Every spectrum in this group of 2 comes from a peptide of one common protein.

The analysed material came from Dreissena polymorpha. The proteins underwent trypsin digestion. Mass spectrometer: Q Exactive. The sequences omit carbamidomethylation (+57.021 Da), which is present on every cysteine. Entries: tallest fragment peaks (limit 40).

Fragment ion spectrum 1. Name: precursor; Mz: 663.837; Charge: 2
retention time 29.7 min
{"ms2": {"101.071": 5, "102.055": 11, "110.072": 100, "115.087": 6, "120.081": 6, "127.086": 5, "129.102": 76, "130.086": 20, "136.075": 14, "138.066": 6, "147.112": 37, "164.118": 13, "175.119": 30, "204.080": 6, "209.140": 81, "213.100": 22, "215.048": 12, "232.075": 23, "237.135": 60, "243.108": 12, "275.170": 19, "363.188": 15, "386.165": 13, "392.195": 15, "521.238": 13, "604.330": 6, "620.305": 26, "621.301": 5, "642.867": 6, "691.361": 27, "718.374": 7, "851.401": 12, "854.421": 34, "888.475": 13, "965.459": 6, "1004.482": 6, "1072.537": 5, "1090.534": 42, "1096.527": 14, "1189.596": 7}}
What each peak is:
110.072	imm(H)
209.140	a2
129.102	y1-H2O
237.135	b2
1090.534	y10
147.112	y1
130.086	y1-NH3
363.188	y3
888.475	y8
243.108	NQ internal
851.401	b8
102.055	imm(E)
1189.596	y11
718.374	y6
604.330	y5
1072.537	y10-H2O
101.071	imm(Q)
Top candidate: HVSDGLNQLSEK
Probability correct: 0.99
Likely co-fragmented peptide: ACNQYSSLEGAK, 2+, precursor 664.30. Ions: b2 232.075, y3 275.170, y7 691.361, y8 854.421, y10 1096.527

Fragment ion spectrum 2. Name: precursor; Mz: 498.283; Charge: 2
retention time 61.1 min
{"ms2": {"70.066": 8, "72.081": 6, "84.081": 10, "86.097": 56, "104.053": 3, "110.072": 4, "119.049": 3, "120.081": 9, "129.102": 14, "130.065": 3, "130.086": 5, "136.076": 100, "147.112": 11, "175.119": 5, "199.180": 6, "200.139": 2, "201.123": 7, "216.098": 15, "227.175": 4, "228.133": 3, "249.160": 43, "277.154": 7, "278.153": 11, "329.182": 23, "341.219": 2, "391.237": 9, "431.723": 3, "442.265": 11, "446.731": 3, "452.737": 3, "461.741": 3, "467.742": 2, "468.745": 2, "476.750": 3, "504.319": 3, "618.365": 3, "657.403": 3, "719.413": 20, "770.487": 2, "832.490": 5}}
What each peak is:
136.076	imm(Y)
86.097	imm(L/I)
249.160	a2
329.182	LTN internal
719.413	y6
216.098	TN internal
129.102	y1-H2O
442.265	LTNI internal
147.112	y1
278.153	y2
84.081	imm(K-NH3)
391.237	y3
277.154	b2
199.180	IL-CO internal
130.086	y1-NH3
832.490	y7
227.175	IL internal
504.319	y4
104.053	imm(M)
228.133	NI internal
618.365	y5
200.139	NI-CO internal
341.219	NIL internal
Top candidate: YLTNILMK
Probability correct: 0.99

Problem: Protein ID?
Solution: PH domain-containing protein (DPMN_015267, A0A9D4S5E9).

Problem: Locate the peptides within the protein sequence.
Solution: HVSDGLNQLSEK (226-237), YLTNILMK (238-245).

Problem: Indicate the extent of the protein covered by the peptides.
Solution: 20/398 residues (5%).